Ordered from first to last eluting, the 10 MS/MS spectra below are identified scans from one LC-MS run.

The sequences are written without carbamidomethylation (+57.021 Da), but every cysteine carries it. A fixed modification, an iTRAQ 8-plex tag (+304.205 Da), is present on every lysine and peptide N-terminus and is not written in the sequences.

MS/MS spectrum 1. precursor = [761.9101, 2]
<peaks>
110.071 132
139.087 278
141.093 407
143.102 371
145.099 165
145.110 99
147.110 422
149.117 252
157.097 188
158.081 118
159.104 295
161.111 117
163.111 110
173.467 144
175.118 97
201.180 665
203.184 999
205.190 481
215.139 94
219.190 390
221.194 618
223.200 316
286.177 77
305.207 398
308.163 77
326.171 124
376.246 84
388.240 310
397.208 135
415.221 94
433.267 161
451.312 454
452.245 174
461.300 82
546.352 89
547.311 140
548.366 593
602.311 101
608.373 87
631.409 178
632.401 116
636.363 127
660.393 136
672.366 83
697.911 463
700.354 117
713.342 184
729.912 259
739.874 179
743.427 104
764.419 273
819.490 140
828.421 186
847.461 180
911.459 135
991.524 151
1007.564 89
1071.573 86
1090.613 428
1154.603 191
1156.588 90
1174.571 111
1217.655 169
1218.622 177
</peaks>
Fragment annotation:
305.207 whole tag
451.312 y_1
452.245 b_1
548.366 y_2
636.363 b_3-CH4SO
672.366 a_3
700.354 b_3
729.912 precursor-CH4SO^2+
764.419 b_4-CH4SO
828.421 b_4
1071.573 y_6
Ranking:
#1 M[+15.9949]TFQM[+15.9949]PK | highly likely, 90%

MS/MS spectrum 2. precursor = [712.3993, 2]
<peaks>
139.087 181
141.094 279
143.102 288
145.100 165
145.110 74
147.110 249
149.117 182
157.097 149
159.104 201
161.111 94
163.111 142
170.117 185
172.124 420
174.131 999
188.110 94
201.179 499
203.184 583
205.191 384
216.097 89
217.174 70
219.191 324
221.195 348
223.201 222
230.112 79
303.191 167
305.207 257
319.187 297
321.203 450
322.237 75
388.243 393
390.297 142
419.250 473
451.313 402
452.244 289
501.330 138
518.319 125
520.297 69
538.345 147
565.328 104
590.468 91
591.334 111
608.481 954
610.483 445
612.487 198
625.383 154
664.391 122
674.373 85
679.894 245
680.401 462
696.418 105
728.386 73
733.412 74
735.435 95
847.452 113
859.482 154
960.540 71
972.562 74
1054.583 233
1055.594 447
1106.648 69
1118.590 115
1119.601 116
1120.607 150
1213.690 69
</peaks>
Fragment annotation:
451.313 y_1
452.244 b_1
501.330 b_2-CH4SO
538.345 y_2
565.328 b_2
625.383 y_3
664.391 b_3-CH4SO
680.401 precursor-CH4SO^2+
696.418 y_4
728.386 b_3
859.482 y_5
972.562 y_6
Ranking:
#1 M[+15.9949]IYASSK | highly likely, 90%

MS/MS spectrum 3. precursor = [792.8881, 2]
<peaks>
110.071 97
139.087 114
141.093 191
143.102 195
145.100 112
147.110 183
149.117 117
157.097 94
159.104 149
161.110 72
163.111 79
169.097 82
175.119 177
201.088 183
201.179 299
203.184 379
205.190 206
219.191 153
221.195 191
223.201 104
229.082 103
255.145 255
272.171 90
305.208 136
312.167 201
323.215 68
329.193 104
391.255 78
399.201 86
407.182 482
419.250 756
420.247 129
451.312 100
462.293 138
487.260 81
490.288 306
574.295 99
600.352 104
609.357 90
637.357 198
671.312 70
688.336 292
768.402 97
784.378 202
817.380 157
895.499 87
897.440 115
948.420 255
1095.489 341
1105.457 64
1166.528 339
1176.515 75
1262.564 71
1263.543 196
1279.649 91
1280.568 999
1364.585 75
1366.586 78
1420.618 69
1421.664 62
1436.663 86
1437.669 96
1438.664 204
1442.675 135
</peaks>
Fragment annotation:
175.119 y_1
255.145 y_2-NH3
272.171 y_2
312.167 y_3-NH3
329.193 y_3
391.255 a_1
399.201 y_4-NH3
419.250 b_1
462.293 a_2
487.260 y_5
490.288 b_2
574.295 y_6
609.357 a_3
637.357 b_3
671.312 y_7-NH3
688.336 y_7
768.402 b_4
784.378 precursor-NH3^2+
817.380 y_8
897.440 b_5
948.420 y_9
1095.489 y_10
1166.528 y_11
Ranking:
#1 NAFMENSASGPR | almost certain, 99%

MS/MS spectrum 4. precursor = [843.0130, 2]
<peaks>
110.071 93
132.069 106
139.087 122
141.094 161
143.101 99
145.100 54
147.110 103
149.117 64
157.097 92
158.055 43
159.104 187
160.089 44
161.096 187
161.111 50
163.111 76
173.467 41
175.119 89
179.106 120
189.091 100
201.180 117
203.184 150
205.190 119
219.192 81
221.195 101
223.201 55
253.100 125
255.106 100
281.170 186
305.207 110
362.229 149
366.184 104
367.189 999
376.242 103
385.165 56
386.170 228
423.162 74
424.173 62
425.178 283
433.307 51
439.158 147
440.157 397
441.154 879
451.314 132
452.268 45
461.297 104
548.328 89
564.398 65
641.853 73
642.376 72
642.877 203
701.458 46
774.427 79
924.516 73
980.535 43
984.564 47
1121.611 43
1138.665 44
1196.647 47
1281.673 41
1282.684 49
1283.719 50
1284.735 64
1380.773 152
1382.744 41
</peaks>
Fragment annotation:
110.071 H immonium
305.207 whole tag
362.229 b_1
433.307 a_2
451.314 y_1
461.297 b_2
548.328 b_3
564.398 y_2
701.458 y_3
774.427 b_5
984.564 b_7
1121.611 b_8
Ranking:
#1 GVSPEPIHLK | highly likely, 90%

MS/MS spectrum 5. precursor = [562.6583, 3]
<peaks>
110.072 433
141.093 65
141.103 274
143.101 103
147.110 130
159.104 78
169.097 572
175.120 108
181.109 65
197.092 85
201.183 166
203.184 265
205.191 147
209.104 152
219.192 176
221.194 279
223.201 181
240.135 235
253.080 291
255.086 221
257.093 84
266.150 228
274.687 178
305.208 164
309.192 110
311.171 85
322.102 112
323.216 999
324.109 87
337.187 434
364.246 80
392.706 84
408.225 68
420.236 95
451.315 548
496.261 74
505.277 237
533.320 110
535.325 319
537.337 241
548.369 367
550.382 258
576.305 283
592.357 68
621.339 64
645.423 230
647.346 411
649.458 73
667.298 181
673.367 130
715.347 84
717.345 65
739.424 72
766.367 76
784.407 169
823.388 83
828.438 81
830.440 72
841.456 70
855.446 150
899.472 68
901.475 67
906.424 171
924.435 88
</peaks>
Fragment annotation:
420.236 b_1
451.315 y_1
550.382 y_2
649.458 y_3
667.298 b_3
766.367 b_4
823.388 b_5
906.424 b_6-H2O
924.435 b_6
Ranking:
#1 DSCVGTLVVK | highly likely, 90%

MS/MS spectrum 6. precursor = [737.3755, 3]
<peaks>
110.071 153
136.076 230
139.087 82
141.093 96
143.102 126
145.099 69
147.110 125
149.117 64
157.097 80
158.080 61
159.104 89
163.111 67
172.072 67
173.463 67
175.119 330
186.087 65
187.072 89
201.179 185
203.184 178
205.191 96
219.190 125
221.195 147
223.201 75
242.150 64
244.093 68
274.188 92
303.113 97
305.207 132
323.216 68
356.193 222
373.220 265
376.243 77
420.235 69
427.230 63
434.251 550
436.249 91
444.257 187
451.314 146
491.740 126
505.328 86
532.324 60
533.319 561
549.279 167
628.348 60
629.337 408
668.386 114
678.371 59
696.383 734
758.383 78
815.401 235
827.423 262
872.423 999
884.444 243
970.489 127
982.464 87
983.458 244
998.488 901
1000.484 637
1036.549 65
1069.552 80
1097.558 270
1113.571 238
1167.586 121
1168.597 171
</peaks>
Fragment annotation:
136.076 Y immonium
172.072 int. GN
175.119 y_1
186.087 int. QG
187.072 int. GE
242.150 int. LQ
244.093 int. GGE
303.113 int. MGN
356.193 y_3-NH3
373.220 y_3
427.230 y_4-NH3
434.251 b_1
444.257 y_4
491.740 y_10-H2O^2+
505.328 a_2
533.319 b_2
629.337 y_6
668.386 a_3
678.371 b_3-H2O
696.383 b_3
758.383 y_7
815.401 y_8
827.423 b_4
872.423 y_9
884.444 b_5
982.464 y_10-H2O
983.458 y_10-NH3
998.488 b_6
1000.484 y_10
1097.558 b_7
1113.571 y_11
Ranking:
#1 EVYMGNVLQGGEGQAPTR | almost certain, 99%

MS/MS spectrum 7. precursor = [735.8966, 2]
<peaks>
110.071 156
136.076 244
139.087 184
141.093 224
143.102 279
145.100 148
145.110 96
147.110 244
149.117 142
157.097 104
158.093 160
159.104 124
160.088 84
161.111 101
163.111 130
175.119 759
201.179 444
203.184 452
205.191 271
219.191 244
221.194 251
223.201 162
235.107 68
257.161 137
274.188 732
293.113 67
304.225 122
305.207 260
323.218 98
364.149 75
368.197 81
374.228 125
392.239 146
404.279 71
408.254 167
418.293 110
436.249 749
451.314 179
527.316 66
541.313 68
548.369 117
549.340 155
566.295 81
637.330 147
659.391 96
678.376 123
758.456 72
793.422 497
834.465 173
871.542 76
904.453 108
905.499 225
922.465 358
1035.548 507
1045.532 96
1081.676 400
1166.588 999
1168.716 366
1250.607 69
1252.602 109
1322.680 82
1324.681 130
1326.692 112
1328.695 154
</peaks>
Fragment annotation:
136.076 Y immonium
158.093 y_1-NH3
175.119 y_1
257.161 y_2-NH3
274.188 y_2
364.149 int. AYE
408.254 a_1
436.249 b_1
549.340 b_2
566.295 y_4
637.330 y_5
678.376 b_3
793.422 y_7
834.465 b_5
904.453 y_8-H2O
905.499 b_6
922.465 y_8
1035.548 y_9
Ranking:
#1 MIEGVAYEVR | almost certain, 99%

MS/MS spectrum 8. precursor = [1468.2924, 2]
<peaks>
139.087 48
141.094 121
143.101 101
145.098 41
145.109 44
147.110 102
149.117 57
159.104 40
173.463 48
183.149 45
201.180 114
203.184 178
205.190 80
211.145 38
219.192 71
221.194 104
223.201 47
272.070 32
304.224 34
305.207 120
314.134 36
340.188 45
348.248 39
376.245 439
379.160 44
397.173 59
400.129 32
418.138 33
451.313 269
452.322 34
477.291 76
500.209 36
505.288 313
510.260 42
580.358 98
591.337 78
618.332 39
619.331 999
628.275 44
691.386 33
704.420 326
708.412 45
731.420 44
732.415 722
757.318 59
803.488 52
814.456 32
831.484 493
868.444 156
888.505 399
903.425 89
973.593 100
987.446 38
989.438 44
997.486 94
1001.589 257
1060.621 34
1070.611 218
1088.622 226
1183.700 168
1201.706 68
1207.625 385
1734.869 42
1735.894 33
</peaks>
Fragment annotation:
183.149 int. LP-CO
211.145 int. LP
314.134 int. PDT
340.188 int. PIE
348.248 a_1
376.245 b_1
400.129 int. ECQ-H2O
418.138 int. ECQ
451.313 y_1
477.291 a_2
505.288 b_2
580.358 y_2
591.337 a_3
619.331 b_3
628.275 int. PIECQ
691.386 y_3-NH3
704.420 a_4
708.412 y_3
732.415 b_4
757.318 int. PIECQE
803.488 a_5
814.456 b_5-NH3
831.484 b_5
868.444 y_4
888.505 b_6
973.593 a_7
997.486 y_5
1001.589 b_7
1060.621 a_8
1070.611 b_8-H2O
1088.622 b_8
1183.700 b_9-H2O
1201.706 b_9
1207.625 y_7
1734.869 y_12
Ranking:
#1 AENIVGLSLPDTTIPIECQEK | almost certain, 99%

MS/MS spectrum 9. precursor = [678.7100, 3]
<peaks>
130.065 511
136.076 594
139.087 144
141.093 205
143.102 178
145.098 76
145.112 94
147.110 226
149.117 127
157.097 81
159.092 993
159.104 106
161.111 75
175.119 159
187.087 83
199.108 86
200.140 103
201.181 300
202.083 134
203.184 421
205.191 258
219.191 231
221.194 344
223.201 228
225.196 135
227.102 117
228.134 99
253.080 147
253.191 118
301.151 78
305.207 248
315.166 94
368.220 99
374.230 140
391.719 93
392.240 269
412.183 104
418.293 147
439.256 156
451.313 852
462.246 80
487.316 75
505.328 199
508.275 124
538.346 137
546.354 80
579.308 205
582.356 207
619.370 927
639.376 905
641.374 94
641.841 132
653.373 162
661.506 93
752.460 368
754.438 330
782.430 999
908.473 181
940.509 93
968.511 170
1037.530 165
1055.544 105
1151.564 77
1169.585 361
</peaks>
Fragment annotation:
136.076 Y immonium
159.092 W immonium
200.140 int. LN-CO
202.083 int. SN
228.134 int. LN
315.166 int. SNL
368.220 y_4-NH3^2+
392.240 b_1
451.313 y_1
487.316 b_2-H2O
505.328 b_2
582.356 y_2
619.370 b_3
639.376 y_3
752.460 y_4
754.438 a_4
782.430 b_4
940.509 a_5
968.511 b_5
1037.530 b_6-H2O
1055.544 b_6
1151.564 b_7-H2O
1169.585 b_7
Ranking:
#1 SLNYWSNLLGMK | almost certain, 99%

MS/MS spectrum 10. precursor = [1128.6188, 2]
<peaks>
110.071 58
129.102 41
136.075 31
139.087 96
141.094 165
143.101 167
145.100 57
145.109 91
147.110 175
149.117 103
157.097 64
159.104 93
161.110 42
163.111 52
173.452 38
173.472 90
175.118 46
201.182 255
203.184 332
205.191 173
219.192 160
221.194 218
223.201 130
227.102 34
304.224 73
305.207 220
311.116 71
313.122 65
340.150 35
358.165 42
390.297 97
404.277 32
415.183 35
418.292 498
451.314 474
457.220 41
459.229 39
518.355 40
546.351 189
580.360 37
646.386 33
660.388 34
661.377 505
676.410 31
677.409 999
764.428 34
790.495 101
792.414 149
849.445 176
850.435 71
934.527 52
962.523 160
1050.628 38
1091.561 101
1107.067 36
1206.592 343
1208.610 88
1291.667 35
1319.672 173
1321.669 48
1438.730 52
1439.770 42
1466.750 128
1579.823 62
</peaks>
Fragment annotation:
227.102 int. PE
390.297 a_1
415.183 int. GLED
418.292 b_1
451.314 y_1
518.355 a_2
546.351 b_2
580.360 y_2
660.388 y_3-NH3
661.377 b_3
677.409 y_3
790.495 y_4
792.414 b_4
849.445 b_5
934.527 a_6
962.523 b_6
1050.628 y_6
1091.561 b_7
1206.592 b_8
1319.672 b_9
1466.750 b_10
1579.823 b_11
Ranking:
#1 LQDMGLEDLFIPEK | almost certain, 99%

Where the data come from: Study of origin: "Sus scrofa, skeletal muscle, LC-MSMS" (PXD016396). organism=Sus scrofa domesticus. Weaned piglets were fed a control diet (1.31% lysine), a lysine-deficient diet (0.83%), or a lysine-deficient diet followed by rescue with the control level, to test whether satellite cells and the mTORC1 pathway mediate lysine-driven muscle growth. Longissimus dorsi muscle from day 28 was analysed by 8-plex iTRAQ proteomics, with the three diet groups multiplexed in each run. Experimental condition: run type: fraction series; strain: Duroc x Landrace x Large White crossbred; material: longissimus dorsi skeletal muscle; multiplexed diets: control (1.31% lysine), lysine deficiency (0.83% lysine), lysine rescue, pooled reference; fraction: 14. The sample was digested using trypsin. The instrument was Orbitrap Fusion, and the fragmentation method was HCD.